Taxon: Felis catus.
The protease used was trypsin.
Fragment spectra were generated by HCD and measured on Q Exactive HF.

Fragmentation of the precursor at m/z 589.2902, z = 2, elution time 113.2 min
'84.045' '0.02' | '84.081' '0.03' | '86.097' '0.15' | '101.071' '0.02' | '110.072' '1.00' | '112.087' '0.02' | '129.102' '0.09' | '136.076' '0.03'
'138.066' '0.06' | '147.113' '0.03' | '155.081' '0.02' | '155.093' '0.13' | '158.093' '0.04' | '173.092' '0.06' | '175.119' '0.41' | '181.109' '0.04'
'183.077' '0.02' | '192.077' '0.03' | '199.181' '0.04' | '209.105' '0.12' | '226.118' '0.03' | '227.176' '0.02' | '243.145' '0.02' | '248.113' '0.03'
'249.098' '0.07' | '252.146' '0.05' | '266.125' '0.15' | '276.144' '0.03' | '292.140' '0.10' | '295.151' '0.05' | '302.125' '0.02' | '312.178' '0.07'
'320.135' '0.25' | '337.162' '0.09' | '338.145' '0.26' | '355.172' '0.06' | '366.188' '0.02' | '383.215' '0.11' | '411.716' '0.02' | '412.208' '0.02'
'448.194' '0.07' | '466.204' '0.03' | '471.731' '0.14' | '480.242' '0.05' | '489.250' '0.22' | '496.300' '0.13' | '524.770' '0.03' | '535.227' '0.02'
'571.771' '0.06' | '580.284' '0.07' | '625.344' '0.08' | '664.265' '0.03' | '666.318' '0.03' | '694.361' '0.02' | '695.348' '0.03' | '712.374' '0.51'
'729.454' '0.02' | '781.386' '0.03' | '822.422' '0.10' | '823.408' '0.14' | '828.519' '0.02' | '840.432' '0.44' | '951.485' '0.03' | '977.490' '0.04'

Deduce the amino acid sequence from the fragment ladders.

At charge 2+, a precursor m/z of 589.2902 gives a neutral mass of 1176.566 Da.

Reading the y ions from the C-terminus, with water plus a proton (19.018) as the start:
y1 175.119: +156.101 = R
y2 312.178: +137.059 = H
y3 383.215: +71.037 = A
y4 496.300: +113.085 = L/I
y5 625.344: +129.044 = E
y6 712.374: +87.030 = S
y7 840.432: +128.058 = Q
y8 977.490: +137.058 = H
What is left from the last y ion to MH+: 200.08 = a gap consistent with A + E

b ladder (N-terminus first), start = proton (1.007):
b 338.145: +337.138 = residues not identified by this step
b 466.204: +128.059 = Q

Combined: <200.08>HQSELAHR. These steps give only the mass of each gap. L is written for L/I.

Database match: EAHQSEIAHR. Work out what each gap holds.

- EA: calculated 200.080, observed 200.08
Calculated mass 1176.564 Da; observed 1176.566 Da.

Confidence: confident, 99%
Matched peaks: imm(E-H2O) 84.045; imm(L/I) 86.097; imm(Q) 101.071; imm(H) 110.072; imm(R-NH3) 112.087; y1-NH3 158.093; a2 173.092; y1 175.119; internal-AH-CO 181.109; b2-H2O 183.077; internal-AH 209.105; internal-HQ 266.125; y2-NH3 295.151; y2 312.178; b3-H2O 320.135; internal-AHQ 337.162; b3 338.145; y3-NH3 366.188; y3 383.215; y7-H2O²⁺ 411.716; y7-NH3²⁺ 412.208; b4-H2O 448.194; b4 466.204; y8-H2O²⁺ 480.242; y8²⁺ 489.250; y4 496.300; y9²⁺ 524.770; b5-H2O 535.227; precursor-H2O²⁺ 580.284; y5 625.344; b6-H2O 664.265; y6-H2O 694.361; y6-NH3 695.348; y6 712.374; y7-H2O 822.422; y7-NH3 823.408; y7 840.432; y8 977.490